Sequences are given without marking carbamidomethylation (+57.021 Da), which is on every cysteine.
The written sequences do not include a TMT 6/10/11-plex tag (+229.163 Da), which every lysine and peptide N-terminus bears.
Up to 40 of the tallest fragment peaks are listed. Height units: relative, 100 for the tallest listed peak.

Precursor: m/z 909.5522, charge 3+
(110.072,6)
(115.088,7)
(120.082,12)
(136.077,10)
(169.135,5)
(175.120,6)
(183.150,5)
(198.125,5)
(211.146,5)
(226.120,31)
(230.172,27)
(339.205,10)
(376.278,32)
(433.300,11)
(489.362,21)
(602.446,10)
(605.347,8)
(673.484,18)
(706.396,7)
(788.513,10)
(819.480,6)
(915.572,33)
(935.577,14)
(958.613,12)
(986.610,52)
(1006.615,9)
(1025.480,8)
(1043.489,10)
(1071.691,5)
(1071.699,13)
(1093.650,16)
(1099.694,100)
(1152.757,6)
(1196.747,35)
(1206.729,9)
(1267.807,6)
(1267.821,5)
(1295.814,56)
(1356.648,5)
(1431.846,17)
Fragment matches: 376.278 = y1; 489.362 = y2; 602.446 = y3; 673.484 = y4; 788.513 = y5; 935.577 = y6; 1006.615 = y7; 1093.650 = y8; 1206.729 = y9; 1431.846 = y11; 915.572 = b4; 986.610 = b5; 1099.694 = b6; 1196.747 = b7; 1295.814 = b8; 958.613 = a5; 1071.699 = a6; 1267.821 = a8; 183.150 = LP-CO internal; 198.125 = PQ-CO internal; 211.146 = LP internal; 226.120 = PQ internal; 339.205 = PQL internal; 120.082 = imm(F); 230.172 = tag ion
Peptide candidates: {"QKAEALPVPQLSAFDALLK": "almost certain"}
Molecular formula: C118[13C]12H215N26[15N]3O33
From protein: Pyruvate dehydrogenase E1 component (pdhA, Q59097)
Protein positions: 473-491
Organism: Cupriavidus necator
Stretches of unproven order: Q1-E4, P9-Q10

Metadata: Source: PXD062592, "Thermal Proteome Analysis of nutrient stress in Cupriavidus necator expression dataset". Organism(s): Cupriavidus necator H16. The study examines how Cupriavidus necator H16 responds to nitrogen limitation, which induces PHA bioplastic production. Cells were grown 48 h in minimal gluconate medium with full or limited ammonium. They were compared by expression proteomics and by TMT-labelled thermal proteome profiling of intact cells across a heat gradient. The digesting enzyme was trypsin. Instrument of acquisition: Q Exactive. Charge deconvolution was applied to those fragments whose charge was readable.